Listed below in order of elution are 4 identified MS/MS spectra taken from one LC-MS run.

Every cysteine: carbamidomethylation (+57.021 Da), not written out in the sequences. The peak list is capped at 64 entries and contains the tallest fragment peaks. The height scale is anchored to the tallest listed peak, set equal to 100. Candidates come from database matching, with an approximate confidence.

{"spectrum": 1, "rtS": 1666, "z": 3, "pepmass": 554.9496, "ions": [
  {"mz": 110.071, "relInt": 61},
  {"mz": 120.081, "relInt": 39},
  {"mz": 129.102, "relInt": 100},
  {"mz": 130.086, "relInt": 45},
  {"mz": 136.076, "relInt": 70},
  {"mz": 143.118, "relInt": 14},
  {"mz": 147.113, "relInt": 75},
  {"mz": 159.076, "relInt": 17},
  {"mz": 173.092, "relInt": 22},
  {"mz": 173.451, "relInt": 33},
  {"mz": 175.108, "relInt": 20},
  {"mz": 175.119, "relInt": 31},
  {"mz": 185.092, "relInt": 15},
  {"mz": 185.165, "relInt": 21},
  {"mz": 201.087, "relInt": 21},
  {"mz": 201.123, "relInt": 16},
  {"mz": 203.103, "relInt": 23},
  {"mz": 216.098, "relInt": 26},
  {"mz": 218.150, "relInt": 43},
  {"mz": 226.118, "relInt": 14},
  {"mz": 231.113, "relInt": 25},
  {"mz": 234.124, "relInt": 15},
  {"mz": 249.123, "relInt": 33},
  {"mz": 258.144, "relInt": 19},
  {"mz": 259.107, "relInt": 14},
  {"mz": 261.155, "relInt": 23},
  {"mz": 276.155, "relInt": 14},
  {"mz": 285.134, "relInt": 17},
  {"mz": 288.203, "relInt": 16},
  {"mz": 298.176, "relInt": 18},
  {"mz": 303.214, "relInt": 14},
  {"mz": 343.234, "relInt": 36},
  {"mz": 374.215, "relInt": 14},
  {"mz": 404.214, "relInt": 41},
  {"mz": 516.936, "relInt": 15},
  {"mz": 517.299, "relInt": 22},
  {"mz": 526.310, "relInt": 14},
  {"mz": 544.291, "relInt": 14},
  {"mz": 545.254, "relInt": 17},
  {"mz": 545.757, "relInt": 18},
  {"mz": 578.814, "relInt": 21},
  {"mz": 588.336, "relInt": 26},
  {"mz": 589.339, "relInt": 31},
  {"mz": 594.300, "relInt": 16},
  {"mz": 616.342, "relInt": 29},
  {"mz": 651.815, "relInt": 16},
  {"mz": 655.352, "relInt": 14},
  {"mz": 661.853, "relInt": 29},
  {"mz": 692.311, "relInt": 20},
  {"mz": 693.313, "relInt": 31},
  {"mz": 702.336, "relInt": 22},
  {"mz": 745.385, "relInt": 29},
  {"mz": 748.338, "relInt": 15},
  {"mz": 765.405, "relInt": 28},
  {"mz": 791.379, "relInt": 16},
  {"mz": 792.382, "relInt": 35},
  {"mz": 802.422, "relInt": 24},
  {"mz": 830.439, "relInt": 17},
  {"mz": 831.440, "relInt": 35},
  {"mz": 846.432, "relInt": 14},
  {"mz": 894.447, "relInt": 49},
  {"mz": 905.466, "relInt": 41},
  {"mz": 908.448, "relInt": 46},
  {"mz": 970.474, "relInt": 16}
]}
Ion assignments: 110.071 -> immonium H; 120.081 -> immonium F; 129.102 -> y1-H2O; 130.086 -> y1-NH3; 147.113 -> y1; 516.936 -> y13+++; 526.310 -> y4; 655.352 -> y5; 661.853 -> y11++; 748.338 -> b7; 802.422 -> y6
Possible identities:
1. NPEHAQALFEHNKK (0.90)
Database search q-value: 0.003
Residues whose order the peaks leave open: P2-E3, H4-A7, H11-K13

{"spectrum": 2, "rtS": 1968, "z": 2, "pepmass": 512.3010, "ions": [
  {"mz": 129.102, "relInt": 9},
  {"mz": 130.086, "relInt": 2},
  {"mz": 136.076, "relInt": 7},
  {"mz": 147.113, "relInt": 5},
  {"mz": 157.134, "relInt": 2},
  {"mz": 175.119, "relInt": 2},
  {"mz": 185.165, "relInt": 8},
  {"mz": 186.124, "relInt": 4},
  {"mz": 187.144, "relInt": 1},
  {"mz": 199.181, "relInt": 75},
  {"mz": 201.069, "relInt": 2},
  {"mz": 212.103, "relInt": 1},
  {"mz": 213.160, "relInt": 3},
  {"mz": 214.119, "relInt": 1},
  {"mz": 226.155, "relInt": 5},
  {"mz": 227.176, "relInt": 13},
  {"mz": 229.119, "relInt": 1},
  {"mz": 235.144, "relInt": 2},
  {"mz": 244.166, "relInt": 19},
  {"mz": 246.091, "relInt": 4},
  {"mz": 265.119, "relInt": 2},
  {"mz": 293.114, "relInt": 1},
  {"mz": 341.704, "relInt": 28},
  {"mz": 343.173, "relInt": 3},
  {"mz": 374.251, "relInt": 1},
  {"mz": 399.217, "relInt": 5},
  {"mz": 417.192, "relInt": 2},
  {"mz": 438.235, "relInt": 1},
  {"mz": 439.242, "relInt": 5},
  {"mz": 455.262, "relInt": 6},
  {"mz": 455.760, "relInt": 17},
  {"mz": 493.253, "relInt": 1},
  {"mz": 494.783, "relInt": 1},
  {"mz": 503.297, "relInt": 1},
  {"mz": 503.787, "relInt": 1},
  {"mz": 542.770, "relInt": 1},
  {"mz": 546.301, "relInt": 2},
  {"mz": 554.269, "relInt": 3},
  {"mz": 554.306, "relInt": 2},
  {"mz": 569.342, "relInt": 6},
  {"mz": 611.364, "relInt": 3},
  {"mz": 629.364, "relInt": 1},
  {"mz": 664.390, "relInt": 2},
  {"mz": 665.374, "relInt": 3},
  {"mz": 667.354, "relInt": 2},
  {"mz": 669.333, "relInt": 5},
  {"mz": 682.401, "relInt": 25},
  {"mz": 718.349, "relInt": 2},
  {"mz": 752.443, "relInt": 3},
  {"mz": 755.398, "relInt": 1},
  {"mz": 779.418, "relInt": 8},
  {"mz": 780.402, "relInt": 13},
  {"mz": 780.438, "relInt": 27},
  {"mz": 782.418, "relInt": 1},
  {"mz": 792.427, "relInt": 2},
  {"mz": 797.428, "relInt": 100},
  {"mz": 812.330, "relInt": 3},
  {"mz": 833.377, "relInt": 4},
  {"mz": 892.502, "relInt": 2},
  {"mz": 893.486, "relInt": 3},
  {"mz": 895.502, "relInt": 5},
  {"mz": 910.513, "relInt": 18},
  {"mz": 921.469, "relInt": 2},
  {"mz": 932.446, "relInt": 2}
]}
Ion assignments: 129.102 -> y1-H2O; 130.086 -> y1-NH3; 147.113 -> y1; 199.181 -> a2; 212.103 -> internal PN; 226.155 -> y2-H2O; 227.176 -> b2; 229.119 -> internal ID; 244.166 -> y2; 341.704 -> y6++; 343.173 -> internal DAR; 399.217 -> y7++; 438.235 -> y4-NH3; 439.242 -> internal ARPN; 455.262 -> y4; 455.760 -> y8++; 503.297 -> parent-H2O++; 503.787 -> parent-NH3++; 569.342 -> b5; 611.364 -> y5; 665.374 -> y6-NH3; 682.401 -> y6; 752.443 -> a7; 779.418 -> y7-H2O; 780.402 -> y7-NH3; 780.438 -> b7; 797.428 -> y7; 892.502 -> y8-H2O; 893.486 -> y8-NH3; 910.513 -> y8
Possible identities:
1. LIDARPNPK (0.99)
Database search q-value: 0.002
Residues whose order the peaks leave open: P6-N7

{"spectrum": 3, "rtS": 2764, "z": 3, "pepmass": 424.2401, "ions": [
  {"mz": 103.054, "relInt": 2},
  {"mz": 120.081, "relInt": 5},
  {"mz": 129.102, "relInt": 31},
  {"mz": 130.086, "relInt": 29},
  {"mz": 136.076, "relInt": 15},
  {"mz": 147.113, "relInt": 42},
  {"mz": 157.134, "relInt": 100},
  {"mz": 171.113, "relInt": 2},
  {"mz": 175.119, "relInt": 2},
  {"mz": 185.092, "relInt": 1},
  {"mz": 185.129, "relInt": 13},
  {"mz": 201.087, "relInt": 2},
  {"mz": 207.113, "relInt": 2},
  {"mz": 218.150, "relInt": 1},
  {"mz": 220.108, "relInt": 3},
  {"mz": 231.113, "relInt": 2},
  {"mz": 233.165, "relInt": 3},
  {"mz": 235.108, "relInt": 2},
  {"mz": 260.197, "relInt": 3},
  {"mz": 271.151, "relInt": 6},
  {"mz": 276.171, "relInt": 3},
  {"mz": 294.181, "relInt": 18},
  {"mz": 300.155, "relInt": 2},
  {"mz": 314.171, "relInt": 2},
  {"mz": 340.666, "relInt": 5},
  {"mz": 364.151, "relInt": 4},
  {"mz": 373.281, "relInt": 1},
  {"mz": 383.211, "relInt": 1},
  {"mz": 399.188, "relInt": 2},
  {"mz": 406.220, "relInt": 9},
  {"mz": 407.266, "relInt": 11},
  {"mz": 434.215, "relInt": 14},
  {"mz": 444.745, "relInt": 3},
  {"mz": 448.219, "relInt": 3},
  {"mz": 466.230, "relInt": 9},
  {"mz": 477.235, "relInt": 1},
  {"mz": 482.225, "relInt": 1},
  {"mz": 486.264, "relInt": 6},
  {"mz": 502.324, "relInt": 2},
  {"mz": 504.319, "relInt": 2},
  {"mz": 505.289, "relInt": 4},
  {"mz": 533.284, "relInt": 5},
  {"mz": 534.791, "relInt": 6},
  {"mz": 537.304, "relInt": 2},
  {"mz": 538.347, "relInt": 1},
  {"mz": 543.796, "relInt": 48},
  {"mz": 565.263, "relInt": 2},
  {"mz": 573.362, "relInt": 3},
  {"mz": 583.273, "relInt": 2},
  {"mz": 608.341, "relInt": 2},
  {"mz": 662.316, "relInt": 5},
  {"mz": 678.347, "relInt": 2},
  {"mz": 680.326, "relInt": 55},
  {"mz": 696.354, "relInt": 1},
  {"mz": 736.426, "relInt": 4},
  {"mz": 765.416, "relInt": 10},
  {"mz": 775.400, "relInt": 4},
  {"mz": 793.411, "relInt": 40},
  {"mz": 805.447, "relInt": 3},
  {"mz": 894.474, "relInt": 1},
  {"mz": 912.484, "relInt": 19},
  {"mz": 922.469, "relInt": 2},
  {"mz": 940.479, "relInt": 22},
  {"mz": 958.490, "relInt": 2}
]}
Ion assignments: 129.102 -> y1-H2O; 130.086 -> y1-NH3; 136.076 -> immonium Y; 147.113 -> y1; 260.197 -> y2; 271.151 -> b2; 314.171 -> internal AEL; 364.151 -> internal YAE; 373.281 -> y3; 406.220 -> a3; 434.215 -> b3; 477.235 -> internal YAEL; 502.324 -> y4; 505.289 -> a4; 533.284 -> b4; 573.362 -> y5; 696.354 -> b5; 736.426 -> y6
Possible identities:
1. RNYVYAELLK at M+2 (0.99)
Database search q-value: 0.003
Residues whose order the peaks leave open: R1-N2

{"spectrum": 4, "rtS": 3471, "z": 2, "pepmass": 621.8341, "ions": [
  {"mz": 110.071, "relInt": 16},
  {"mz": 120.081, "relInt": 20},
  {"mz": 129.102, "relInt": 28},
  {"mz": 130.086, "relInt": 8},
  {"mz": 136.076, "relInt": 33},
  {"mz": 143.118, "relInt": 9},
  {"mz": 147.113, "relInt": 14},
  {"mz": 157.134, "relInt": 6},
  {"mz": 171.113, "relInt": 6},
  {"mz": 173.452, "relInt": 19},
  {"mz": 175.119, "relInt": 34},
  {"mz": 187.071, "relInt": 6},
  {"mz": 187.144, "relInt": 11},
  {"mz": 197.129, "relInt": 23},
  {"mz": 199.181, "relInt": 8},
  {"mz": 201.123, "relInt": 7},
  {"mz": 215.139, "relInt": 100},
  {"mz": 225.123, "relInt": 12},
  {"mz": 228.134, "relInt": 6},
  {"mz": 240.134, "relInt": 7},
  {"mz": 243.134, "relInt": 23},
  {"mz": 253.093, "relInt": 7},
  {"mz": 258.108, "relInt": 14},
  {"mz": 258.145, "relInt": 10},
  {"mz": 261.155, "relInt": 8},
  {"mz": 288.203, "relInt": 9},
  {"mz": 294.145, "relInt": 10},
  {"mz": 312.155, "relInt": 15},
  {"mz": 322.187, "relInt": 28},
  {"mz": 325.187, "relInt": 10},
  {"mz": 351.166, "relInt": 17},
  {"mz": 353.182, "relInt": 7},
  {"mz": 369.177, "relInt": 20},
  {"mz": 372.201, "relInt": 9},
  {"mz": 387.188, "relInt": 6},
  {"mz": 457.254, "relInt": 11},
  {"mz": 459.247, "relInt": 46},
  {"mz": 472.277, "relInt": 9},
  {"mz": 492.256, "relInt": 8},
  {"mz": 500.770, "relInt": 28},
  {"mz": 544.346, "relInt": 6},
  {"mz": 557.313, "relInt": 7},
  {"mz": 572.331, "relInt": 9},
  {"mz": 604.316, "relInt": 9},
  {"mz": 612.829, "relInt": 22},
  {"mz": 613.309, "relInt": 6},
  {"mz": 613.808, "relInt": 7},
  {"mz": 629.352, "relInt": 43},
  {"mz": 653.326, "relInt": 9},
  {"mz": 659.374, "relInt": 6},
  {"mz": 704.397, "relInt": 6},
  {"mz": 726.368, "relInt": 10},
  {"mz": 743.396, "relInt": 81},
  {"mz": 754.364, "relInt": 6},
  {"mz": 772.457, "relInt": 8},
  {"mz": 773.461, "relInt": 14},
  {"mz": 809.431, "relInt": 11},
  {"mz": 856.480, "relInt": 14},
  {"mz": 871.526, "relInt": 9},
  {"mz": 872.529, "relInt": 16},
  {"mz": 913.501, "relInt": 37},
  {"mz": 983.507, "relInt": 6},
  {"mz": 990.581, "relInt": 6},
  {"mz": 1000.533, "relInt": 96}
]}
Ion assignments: 110.071 -> immonium H; 120.081 -> immonium F; 143.118 -> internal GL-CO; 171.113 -> internal GL; 175.119 -> y1; 201.123 -> internal LS; 215.139 -> a2; 225.123 -> b2-H2O; 228.134 -> internal LN; 240.134 -> internal LSG-H2O; 243.134 -> b2; 258.145 -> internal LSG; 312.155 -> b3-H2O; 322.187 -> y2; 369.177 -> b4-H2O; 372.201 -> y6++; 387.188 -> b4; 457.254 -> y8++; 459.247 -> y3; 492.256 -> y9-NH3++; 500.770 -> y9++; 557.313 -> y10++; 572.331 -> y4; 612.829 -> parent-H2O++; 629.352 -> y5; 653.326 -> b7-H2O; 726.368 -> y6-NH3; 743.396 -> y6; 856.480 -> y7; 913.501 -> y8; 983.507 -> y9-NH3; 1000.533 -> y9
Possible identities:
1. ELSGLNGIHFR (0.99)
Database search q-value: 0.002
Residues whose order the peaks leave open: none

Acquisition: Species in the dataset: Sulfurospirillum multivorans and Sulfurospirillum cavolei NBRC 109482. Conditions of this sample: material: cells; extract: crude extract, short SDS gel cleanup. Digest: trypsin. Run on Orbitrap Fusion, fragmented with HCD.